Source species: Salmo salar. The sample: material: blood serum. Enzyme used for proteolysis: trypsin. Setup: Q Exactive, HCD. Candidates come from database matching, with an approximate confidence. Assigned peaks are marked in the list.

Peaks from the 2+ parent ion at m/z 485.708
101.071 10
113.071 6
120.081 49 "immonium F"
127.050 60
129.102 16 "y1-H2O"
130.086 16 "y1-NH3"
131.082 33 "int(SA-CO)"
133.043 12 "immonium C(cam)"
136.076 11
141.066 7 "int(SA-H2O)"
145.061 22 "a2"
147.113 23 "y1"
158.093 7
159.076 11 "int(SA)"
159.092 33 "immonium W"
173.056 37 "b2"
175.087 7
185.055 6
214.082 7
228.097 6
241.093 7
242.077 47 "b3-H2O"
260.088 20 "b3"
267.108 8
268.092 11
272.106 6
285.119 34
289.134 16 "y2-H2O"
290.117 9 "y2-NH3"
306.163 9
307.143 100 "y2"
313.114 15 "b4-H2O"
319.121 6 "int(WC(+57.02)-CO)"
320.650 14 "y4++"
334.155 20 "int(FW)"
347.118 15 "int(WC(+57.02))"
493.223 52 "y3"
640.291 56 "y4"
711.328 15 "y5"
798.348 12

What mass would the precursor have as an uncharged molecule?
969.401 Da, the result of (m/z minus 1.00728) times 2.

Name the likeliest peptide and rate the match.
GDSAFWC(+57.02)K - 0.99

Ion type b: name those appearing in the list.
b2 and b3.